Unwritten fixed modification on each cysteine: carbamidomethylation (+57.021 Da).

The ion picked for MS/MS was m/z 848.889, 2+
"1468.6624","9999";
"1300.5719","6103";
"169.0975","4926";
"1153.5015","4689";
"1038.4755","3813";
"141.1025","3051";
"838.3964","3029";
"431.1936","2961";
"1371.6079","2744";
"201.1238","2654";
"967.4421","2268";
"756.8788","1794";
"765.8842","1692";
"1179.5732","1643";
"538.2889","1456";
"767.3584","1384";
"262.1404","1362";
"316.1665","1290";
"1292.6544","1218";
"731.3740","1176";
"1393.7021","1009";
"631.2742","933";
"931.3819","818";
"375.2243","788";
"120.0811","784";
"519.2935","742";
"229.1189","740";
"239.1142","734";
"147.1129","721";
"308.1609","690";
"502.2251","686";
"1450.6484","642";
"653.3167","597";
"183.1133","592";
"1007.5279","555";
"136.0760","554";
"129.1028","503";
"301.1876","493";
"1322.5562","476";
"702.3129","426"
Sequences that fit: {"EVPAFDAEANDYLDK": "99%"}
Modifications: none; Elemental formula: C75H109N17O28; Explained intensity: 81%; Cleavages seen: 13 of 14; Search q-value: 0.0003; From protein: Adenylosuccinate lyase (purB, A0A7H8UI57); Location: 55-69; Protein's organism: Enterobacter cloacae; Neutral mass: 1695.763 Da
Explained peaks:
imm F 120.0811
y1-H2O+ 129.1028
imm Y 136.0760
internal PA-CO 141.1025
y1+ 147.1129
internal PA 169.0975
a2+ 201.1238
b2+ 229.1189
y2+ 262.1404
b3-H2O+ 308.1609
internal PAF 316.1665
y3+ 375.2243
internal PAFD 431.1936
y4+ 538.2889
internal PAFDAE 631.2742
y5+ 653.3167
y6+ 767.3584
y7+ 838.3964
y8+ 967.4421
y9+ 1038.4755
y10+ 1153.5015
y11+ 1300.5719
b12+ 1322.5562
y12+ 1371.6079
y13-H2O+ 1450.6484
y13+ 1468.6624

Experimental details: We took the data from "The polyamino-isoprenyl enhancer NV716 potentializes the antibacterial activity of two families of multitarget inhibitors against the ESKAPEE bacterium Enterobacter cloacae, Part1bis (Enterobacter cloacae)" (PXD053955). Sample species: Enterobacter cloacae. Sample details: strain: ATCC 23355; material: cell lysate; extract: streptavidin enrichment of click-labelled proteins. Proteolysis was carried out with trypsin. These spectra were measured on Q Exactive Plus. Fragments with a clear isotope pattern were recalculated as singly charged ions.